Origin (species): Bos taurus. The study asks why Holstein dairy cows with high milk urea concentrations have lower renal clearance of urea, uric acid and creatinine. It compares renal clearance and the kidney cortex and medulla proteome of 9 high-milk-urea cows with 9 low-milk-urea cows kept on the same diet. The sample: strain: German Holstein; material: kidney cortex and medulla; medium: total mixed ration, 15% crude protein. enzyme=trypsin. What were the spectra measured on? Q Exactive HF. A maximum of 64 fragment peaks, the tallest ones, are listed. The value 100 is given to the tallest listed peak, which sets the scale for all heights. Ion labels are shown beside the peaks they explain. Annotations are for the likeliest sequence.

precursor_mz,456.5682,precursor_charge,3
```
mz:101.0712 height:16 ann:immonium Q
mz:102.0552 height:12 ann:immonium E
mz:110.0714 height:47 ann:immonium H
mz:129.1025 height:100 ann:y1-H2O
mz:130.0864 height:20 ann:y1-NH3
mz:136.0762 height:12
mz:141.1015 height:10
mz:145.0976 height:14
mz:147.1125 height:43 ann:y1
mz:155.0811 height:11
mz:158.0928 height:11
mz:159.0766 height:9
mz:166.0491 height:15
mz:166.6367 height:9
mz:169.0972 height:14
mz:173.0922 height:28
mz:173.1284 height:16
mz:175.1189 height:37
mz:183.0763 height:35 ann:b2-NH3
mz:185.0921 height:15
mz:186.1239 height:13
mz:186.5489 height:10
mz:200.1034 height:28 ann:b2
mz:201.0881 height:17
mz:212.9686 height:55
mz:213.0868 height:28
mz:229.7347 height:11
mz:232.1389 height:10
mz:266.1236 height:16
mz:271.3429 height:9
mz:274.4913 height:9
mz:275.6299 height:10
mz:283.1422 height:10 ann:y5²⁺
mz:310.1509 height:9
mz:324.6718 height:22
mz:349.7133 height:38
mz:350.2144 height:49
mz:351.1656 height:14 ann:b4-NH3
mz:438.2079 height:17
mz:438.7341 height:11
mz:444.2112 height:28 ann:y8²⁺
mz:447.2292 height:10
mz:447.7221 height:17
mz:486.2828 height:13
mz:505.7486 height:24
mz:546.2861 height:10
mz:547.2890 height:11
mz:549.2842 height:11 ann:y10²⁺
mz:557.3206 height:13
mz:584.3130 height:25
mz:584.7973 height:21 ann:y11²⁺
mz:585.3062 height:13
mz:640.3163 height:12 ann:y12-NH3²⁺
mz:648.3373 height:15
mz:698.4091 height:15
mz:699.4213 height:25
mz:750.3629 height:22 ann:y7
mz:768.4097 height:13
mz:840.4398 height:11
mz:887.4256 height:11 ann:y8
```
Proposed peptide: AQAPIHGQESTTK
Match probability: 99%
Modifications: none | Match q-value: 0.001 | Taxon: Bos taurus